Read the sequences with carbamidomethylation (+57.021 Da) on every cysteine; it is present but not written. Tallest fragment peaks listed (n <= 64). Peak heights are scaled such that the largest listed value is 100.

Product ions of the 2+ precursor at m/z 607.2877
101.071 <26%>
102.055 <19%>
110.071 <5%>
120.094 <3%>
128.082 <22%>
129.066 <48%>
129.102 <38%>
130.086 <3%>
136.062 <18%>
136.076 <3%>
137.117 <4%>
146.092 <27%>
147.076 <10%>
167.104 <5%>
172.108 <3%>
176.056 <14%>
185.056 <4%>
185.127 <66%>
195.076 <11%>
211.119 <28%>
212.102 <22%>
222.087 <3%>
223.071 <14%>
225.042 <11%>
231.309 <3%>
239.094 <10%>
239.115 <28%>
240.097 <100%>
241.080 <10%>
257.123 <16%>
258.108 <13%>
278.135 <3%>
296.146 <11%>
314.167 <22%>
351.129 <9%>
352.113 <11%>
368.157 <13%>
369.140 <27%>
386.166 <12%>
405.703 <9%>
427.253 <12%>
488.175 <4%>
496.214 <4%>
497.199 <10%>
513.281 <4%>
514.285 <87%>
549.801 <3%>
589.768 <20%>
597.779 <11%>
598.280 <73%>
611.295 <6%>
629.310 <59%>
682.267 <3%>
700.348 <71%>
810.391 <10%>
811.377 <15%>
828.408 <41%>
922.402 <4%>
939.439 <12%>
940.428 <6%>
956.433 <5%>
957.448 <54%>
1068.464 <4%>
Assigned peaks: b2-NH3+ at 240.097 | y4+ at 514.285 | precursor-H2O++ at 598.280 | y6+ at 700.348 | y1+ at 185.127 | y5+ at 629.310 | y8+ at 957.448 | y7+ at 828.408 | b2-H2O+ at 239.115 | b3-NH3+ at 369.140 | a1+ at 101.071 | y2+ at 314.167 | E immonium at 102.055 | b2+ at 257.123 | y7-NH3+ at 811.377 | b3-H2O+ at 368.157 | internal QE at 258.108 | y3+ at 427.253 | b3+ at 386.166 | y8-H2O+ at 939.439 | y7-H2O+ at 810.391 | b4-NH3+ at 497.199 | y7-H2O++ at 405.703 | y8-NH3+ at 940.428 | y5-H2O+ at 611.295 | b4-H2O+ at 496.214
Hits:
- QQEQADSLER[+10.0083] (confidence 99%)
Modifications: a heavy SILAC label on R10
Precursor mass error: -0.1 ppm
Intensity explained: 66%
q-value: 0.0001
Species: Homo sapiens
Observed mass: 1212.561 Da

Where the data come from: The sample was sourced from Homo sapiens. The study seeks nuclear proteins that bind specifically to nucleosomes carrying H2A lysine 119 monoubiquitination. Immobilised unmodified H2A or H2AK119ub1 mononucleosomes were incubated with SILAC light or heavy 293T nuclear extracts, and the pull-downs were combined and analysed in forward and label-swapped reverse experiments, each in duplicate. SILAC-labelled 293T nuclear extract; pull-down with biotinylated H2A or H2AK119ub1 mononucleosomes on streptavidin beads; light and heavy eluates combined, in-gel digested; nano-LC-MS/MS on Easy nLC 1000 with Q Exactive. Experimental condition: strain: HEK293T; material: nuclear extract pull-down; extract: mononucleosome pull-down, in-gel digest; bait: H2AK119ub1 mononucleosome and unmodified H2A mononucleosome mixed. The peptides result from digestion with trypsin. Which instrument and fragmentation? Q Exactive and HCD.